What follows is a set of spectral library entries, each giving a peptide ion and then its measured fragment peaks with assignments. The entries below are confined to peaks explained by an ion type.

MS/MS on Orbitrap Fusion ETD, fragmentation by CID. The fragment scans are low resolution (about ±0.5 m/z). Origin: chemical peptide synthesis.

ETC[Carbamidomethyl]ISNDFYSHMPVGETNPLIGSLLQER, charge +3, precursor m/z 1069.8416
745.46 = 14 [y6]
802.43 = 100 [y7]
803.46 = 41 [y7 M+1]
861.98 = 16 [y16 2+]
915.50 = 25 [y8]
916.60 = 18 [y8 M+1]
1028.71 = 12 [y9]
1041.66 = 31 [b18 2+]
1121.30 = 12 [y20 2+]
1125.62 = 57 [y10]
1126.67 = 38 [y10 M+1]
1203.86 = 49 [b21 2+]
1239.72 = 14 [y11]
1340.70 = 15 [y12]
1352.49 = 15 [y24 2+]
Chance of being right: 99%

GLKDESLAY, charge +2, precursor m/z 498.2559
165.05 = 8 [y1-NH3]
171.04 = 2 [b2]
182.05 = 34 [y1]
253.10 = 22 [y2]
366.23 = 2 [y3]
407.69 = 18 [b8 2+]
453.23 = 7 [y4]
454.23 = 2 [y4 M+1]
489.09 = 22 [parent-H2O 2+]
543.27 = 7 [b5]
630.35 = 3 [b6]
697.33 = 4 [y6]
698.45 = 2 [y6 M+1]
725.39 = 2 [b7-H2O]
743.43 = 36 [b7]
744.40 = 7 [b7 M+1]
796.45 = 3 [b8-H2O]
814.44 = 100 [b8]
815.42 = 17 [b8 M+1]
825.39 = 15 [y7]
826.38 = 3 [y7 M+1]
Chance of being right: 99%